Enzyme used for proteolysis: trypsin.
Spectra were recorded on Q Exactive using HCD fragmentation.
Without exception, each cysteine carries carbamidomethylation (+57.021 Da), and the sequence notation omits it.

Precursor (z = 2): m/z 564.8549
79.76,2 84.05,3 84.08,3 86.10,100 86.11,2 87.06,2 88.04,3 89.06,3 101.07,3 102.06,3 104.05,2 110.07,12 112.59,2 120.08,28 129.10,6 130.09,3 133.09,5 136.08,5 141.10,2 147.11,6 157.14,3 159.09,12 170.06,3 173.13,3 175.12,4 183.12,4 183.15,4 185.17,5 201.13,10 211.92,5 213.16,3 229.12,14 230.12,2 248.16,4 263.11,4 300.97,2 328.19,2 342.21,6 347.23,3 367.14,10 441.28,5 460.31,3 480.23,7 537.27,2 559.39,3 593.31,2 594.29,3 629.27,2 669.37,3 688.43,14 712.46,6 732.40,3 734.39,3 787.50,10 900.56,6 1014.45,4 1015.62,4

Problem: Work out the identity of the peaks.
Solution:
mz,ion
84.05,imm(E-H2O)
84.08,imm(K-NH3)
86.10,imm(L/I)
88.04,imm(D)
102.06,imm(E)
129.10,y1-H2O
130.09,y1-NH3
147.11,y1
185.17,internal LV-CO
201.13,a2
213.16,internal LV
229.12,b2
248.16,y2
342.21,b3
347.23,y3
441.28,b4
460.31,y4
559.39,y5
669.37,b6
688.43,y6
787.50,y7
900.56,y8
1015.62,y9

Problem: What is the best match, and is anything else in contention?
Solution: LDLVEVLVTK - 0.99